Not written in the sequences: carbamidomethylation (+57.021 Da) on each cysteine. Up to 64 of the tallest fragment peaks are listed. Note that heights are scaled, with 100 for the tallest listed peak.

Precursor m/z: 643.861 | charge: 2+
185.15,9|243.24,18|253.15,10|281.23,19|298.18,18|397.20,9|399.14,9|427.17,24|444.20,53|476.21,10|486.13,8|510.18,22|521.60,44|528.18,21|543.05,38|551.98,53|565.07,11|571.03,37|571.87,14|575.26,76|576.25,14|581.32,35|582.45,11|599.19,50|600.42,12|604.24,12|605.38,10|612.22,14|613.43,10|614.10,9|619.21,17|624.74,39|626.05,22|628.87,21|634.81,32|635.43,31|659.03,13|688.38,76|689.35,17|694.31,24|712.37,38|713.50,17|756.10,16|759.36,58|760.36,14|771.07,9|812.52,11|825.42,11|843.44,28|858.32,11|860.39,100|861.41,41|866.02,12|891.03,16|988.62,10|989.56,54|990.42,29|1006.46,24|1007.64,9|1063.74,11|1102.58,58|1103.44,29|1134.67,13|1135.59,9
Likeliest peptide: LALETALMYGAK(+6), very high
Protein match: Coagulation factor XIII A chain (F13a1, Q8BH61)
Order not fixed by the main ion series: L1-A2, G10-A11
Interpreted peaks: y3 (281.23) | y4 (444.20) | y5 (575.26) | y6 (688.38) | y7 (759.36) | y8 (860.39) | y9 (989.56) | y10 (1102.58) | y10^2+ (551.98) | b2 (185.15) | b3 (298.18) | b4 (427.17) | b5 (528.18) | b6 (599.19) | b7 (712.37) | b8 (843.44) | b9 (1006.46) | b11 (1134.67) | b5-18 (510.18) | b6-18 (581.32) | b7-18 (694.31) | b8-18 (825.42) | a4 (399.14) | precursor-18^2+ (634.81) | y5 13C (576.25) | b6-18 13C (582.45) | y6 13C (689.35) | b7 13C (713.50) | y7 13C (760.36) | y8 13C (861.41) | y9 13C (990.42) | b9 13C (1007.64) | y10 13C (1103.44) | b11 13C (1135.59)

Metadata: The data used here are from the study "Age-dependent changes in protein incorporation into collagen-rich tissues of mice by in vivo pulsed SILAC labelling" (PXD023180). Sample from Mus musculus. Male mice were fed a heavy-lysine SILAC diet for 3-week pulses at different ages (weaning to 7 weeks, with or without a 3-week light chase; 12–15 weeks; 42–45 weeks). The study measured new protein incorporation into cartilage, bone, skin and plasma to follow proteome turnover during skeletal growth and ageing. Experimental condition: treatment: pulsed SILAC heavy lysine diet. Digestion enzyme: trypsin. The fragmentation method was CID. Fragments were measured at unit resolution, so match them within 0.5 m/z.